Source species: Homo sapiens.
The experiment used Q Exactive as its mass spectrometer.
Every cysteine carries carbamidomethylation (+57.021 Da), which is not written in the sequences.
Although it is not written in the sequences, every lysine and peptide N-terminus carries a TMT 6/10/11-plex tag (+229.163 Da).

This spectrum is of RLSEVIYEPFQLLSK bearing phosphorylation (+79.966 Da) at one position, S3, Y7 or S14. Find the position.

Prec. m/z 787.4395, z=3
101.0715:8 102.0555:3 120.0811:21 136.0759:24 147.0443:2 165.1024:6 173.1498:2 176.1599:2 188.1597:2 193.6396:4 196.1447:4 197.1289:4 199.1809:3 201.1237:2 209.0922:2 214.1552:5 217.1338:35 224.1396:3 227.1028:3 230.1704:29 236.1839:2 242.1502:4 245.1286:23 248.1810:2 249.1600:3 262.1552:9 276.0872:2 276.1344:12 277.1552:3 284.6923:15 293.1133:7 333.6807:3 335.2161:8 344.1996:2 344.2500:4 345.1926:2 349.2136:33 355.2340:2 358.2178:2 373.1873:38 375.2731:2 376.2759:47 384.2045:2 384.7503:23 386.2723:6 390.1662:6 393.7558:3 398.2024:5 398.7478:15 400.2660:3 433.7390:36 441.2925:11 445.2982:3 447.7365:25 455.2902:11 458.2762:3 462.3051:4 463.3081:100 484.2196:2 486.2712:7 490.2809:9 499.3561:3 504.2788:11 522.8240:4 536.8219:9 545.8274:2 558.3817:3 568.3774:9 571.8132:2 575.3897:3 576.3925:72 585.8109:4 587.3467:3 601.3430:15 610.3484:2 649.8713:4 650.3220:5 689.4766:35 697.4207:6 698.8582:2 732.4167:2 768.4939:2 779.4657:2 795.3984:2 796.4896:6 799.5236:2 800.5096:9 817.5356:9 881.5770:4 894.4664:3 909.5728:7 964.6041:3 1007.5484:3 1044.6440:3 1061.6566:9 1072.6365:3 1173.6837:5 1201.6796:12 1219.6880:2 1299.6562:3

S3 bears the modification, and the peptide is RLS(ph)EVIYEPFQLLSK. When tested against b4^2+ at 398.2024, b5^2+ at 447.7365 and b6^2+ at 504.2788, the placement at S3 holds and the placement at Y7 does not. The observation of y2 at 463.3081, y3 at 576.3925 and y4 at 689.4766 is consistent with S3 and inconsistent with S14.

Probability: 0.99
Matched peaks:
y1: 376.28
y2: 463.31
y3: 576.39
y4: 689.48
y5: 817.54
y6: 964.60
y7: 1061.66
b1: 386.27
b1^2+: 193.64
b2: 499.36
b3^2+: 333.68
b4: 795.40
b4^2+: 398.20
b5: 894.47
b5^2+: 447.74
b6: 1007.55
b6^2+: 504.28
b7^2+: 585.81
b8: 1299.66
b9^2+: 698.86
y2-H2O: 445.30
y3-H2O: 558.38
y5-H2O: 799.52
y5-NH3: 800.51
y5-H2O^2+: 400.27
y7-NH3^2+: 522.82
y8-NH3: 1173.68
b3-H3PO4: 568.38
b3-H3PO4^2+: 284.69
b4-H3PO4: 697.42
b4-H3PO4^2+: 349.21
b5-H3PO4: 796.49
b5-H3PO4^2+: 398.75
b6-H3PO4: 909.57
b6-H3PO4^2+: 455.29
b7-H3PO4: 1072.64
b7-H3PO4^2+: 536.82
b8-H3PO4: 1201.68
b8-H3PO4^2+: 601.34
b9-H3PO4^2+: 649.87
LS internal: 201.12
EP-H2O internal: 209.09
QL-CO internal: 214.16
PF-CO internal: 217.13
EP internal: 227.10
QL internal: 242.15
PF internal: 245.13
IY-CO internal: 249.16
FQ internal: 276.13
IY internal: 277.16
YE internal: 293.11
QLL internal: 355.23
PFQ internal: 373.19
YEP internal: 390.17
PFQL internal: 486.27
Q immonium: 101.07
E immonium: 102.06
F immonium: 120.08
Y immonium: 136.08
cleaved tag: 230.17